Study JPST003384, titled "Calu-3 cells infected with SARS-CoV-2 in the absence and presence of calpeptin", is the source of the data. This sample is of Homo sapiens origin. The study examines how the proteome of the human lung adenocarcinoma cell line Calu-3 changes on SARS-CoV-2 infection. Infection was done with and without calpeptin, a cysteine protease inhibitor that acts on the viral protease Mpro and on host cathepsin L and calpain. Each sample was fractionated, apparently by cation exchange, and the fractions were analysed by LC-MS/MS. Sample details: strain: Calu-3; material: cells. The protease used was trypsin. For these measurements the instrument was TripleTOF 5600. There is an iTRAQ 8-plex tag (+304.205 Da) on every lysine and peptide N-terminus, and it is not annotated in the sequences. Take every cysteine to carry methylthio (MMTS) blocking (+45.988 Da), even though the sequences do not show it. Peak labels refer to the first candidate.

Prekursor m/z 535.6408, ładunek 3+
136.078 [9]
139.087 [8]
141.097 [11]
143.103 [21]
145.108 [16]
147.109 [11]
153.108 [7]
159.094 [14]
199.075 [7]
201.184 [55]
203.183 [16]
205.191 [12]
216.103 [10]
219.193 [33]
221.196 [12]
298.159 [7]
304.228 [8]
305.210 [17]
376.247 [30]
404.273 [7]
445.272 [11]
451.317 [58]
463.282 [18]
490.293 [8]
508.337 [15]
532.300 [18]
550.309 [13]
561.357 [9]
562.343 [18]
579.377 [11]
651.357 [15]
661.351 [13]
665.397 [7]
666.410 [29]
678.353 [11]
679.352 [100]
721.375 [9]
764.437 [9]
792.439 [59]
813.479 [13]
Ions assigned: 305.210 tag ion, 376.247 b1, 445.272 b2-H2O, 451.317 y1, 463.282 b2, 532.300 b3-H2O, 550.309 b3, 562.343 y2-NH3, 579.377 y2, 651.357 a4, 661.351 b4-H2O, 666.410 y3, 679.352 b4, 792.439 b5, 813.479 y4
Candidates:
1) ASSELFSQK (prob. 99%)
Mods: only the fixed ones; Chemical formula: C57[13C]14H117N17[15N]2O22; Monoisotopic mass: 1603.9031 Da; Precursor mass error: -1.6 ppm; Cleavages seen: 8 of 8; Protein match: Hydroxymethylglutaryl-CoA synthase, cytoplasmic (HMGCS1, Q01581); Protein positions: 322-330; Observed mass: 1603.901 Da